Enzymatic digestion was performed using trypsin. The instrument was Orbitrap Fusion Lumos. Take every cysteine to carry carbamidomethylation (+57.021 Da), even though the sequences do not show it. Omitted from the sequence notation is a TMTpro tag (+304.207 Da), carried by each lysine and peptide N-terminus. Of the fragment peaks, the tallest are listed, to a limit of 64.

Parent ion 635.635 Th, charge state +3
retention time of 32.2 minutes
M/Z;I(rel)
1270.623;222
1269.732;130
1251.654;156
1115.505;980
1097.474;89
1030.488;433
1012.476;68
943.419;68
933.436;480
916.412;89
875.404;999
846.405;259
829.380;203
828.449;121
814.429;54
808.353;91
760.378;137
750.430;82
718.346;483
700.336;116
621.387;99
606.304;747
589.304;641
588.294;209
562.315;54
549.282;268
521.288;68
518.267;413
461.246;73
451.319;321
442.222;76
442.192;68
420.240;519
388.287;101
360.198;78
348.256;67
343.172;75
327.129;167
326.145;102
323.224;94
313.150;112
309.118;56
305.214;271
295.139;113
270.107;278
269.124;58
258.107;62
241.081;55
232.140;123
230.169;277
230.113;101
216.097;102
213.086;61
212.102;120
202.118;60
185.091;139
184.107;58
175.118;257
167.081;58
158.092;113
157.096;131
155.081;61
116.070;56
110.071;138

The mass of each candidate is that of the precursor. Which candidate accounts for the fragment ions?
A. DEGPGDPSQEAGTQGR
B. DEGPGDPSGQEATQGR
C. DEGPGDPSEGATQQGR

Answer: A

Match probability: 99%
Ions assigned: 175.118 y1+, 232.140 y2+, 360.198 y3+, 461.246 y4+, 518.267 y5+, 589.304 y6+, 718.346 y7+, 846.405 y8+, 933.436 y9+, 1030.488 y10+, 420.240 b1+, 549.282 b2+, 606.304 b3+, 760.378 b5+, 875.404 b6+, 158.092 y1-NH3+, 343.172 y3-NH3+, 700.336 y7-H2O+, 829.380 y8-NH3+, 916.412 y9-NH3+, 1012.476 y10-H2O+, 588.294 b3-H2O+, 521.288 a2+, 155.081 int. GP, 157.096 int. PS-CO, 167.081 int. PS-H2O, 185.091 int. PS, 202.118 int. TQ-CO, 212.102 int. GPG, 213.086 int. DP, 216.097 int. SQ, 230.113 int. TQ, 258.107 int. QE, 270.107 int. PGD, 295.139 int. PSQ-H2O, 313.150 int. PSQ, 327.129 int. GPGD, 442.192 int. PSQE, 305.214 whole tag